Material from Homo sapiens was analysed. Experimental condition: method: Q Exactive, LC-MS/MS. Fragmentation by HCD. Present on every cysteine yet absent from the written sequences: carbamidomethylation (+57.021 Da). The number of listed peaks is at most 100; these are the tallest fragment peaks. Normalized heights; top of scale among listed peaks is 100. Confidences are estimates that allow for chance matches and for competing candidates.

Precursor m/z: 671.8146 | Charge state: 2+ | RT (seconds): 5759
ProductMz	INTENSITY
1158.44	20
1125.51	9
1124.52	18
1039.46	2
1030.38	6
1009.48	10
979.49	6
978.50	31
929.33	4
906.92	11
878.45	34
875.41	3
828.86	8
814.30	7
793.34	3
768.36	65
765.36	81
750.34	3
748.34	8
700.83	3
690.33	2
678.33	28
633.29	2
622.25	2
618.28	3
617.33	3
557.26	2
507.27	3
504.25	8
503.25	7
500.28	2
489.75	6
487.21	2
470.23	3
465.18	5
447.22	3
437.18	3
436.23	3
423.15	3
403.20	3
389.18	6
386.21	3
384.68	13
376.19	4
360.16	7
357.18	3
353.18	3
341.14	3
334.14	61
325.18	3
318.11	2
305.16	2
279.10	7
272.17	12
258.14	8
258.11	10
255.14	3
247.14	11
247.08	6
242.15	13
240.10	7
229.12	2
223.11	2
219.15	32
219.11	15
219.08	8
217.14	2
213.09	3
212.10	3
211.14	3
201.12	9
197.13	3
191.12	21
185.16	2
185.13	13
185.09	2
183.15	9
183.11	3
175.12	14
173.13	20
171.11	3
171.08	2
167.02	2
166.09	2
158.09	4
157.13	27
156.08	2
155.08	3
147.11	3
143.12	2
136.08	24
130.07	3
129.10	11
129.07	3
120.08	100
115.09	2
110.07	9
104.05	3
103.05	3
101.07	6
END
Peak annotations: {"y1 +R": 175.12, "y4 +GGF": 436.23, "y5 +A": 507.27, "y7 +GN": 678.33, "y8 +S": 765.36, "y9 +L": 878.45, "y10 +M": 1009.48, "y11 +D": 1124.52, "b2 +FA": 219.11, "b3 +D": 334.14, "b4 +M": 465.18, "y1-NH3": 158.09, "y2-NH3": 305.16, "y8-NH3": 748.34, "a2": 191.12, "a4": 437.18, "int(AG-CO)": 101.07, "int(AG)": 129.07, "int(LS-CO)": 173.13, "int(LS-H2O)": 183.11, "int(LS)": 201.12, "int(DM-CO)": 219.08, "int(DM)": 247.08, "int(LSG)": 258.14, "int(ADM)": 318.11, "int(DML)": 360.16, "M immonium": 104.05, "F immonium": 120.08}
Possible sequences:
1. FADMLSGNAGGFR (99%)
Calculated monoisotopic mass: 1341.6136 Da
Precursor mass error: +0.8 ppm
Backbone bonds with an ion: 8 of 12
Protein: Plectin (PLEC, Q15149)
Protein positions: 4369-4381
Taxon: Homo sapiens
Observed mass: 1341.615 Da